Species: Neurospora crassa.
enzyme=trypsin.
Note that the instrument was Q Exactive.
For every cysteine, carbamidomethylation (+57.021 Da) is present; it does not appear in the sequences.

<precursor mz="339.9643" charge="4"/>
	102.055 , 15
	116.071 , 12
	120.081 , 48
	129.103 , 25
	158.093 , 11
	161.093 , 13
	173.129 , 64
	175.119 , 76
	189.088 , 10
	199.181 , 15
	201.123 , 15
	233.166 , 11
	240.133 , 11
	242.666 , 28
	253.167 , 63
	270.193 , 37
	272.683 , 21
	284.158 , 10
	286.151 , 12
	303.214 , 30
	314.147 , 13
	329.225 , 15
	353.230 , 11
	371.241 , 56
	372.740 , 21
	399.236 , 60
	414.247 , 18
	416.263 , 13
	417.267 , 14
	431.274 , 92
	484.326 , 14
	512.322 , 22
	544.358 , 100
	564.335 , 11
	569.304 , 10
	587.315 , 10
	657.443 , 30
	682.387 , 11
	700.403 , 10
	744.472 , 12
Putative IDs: {"IRELTSLIQKR": "99%"}
Calculated mass: 1355.8249 Da | Backbone bonds with an ion: 9 of 10 | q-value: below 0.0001
Ion assignments: 175.119: y1 | 303.214: y2 | 431.274: y3 | 544.358: y4 | 272.683: y4++ | 657.443: y5 | 329.225: y5++ | 744.472: y6 | 372.740: y6++ | 270.193: b2 | 399.236: b3 | 512.322: b4 | 700.403: b6 | 158.093: y1-NH3 | 414.247: y3-NH3 | 253.167: b2-NH3 | 682.387: b6-H2O | 371.241: a3 | 484.326: a4 | 161.093: internal-TS-CO | 173.129: internal-SL-CO | 189.088: internal-TS | 201.123: internal-SL | 286.151: internal-RE | 102.055: immonium E